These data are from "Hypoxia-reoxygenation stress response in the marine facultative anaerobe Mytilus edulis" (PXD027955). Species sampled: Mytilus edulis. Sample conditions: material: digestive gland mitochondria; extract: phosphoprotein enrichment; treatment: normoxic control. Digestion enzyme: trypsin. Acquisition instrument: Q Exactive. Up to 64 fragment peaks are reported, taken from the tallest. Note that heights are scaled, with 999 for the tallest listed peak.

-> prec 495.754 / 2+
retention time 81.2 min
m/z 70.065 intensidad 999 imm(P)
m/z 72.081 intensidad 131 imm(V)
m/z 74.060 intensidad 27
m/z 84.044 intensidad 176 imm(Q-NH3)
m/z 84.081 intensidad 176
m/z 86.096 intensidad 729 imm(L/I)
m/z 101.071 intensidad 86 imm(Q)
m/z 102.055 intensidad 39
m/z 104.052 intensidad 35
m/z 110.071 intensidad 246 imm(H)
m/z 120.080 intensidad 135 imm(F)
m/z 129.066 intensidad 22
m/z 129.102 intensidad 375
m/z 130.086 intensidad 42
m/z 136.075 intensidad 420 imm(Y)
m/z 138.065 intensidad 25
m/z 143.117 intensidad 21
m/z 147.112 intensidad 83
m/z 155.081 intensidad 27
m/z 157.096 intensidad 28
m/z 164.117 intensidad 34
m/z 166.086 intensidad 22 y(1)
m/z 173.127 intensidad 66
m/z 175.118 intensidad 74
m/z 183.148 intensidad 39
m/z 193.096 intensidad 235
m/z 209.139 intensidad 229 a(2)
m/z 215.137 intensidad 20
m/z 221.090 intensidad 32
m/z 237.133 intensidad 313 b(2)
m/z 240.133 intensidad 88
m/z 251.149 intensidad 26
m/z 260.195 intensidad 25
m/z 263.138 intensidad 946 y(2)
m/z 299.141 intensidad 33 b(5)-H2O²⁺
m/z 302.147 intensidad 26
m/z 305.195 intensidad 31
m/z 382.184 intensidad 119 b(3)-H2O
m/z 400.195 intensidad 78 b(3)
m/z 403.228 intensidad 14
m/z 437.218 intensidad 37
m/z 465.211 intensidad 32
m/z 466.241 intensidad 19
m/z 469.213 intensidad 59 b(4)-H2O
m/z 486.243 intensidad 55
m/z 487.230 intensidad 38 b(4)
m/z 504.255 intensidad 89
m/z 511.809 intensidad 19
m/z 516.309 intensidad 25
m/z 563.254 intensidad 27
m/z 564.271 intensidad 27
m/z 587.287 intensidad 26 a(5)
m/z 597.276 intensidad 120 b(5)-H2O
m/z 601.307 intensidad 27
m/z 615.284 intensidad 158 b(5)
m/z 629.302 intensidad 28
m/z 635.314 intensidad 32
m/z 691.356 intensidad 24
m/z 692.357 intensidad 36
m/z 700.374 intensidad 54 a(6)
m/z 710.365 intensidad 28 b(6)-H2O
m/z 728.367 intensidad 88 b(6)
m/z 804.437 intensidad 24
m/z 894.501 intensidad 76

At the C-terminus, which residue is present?
Phenylalanine, i.e. F.

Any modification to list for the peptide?
The answer is no.

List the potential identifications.
HVYSQLPF
ID confidence: 0.99

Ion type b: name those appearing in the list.
b2, b3, b4, b5 and b6.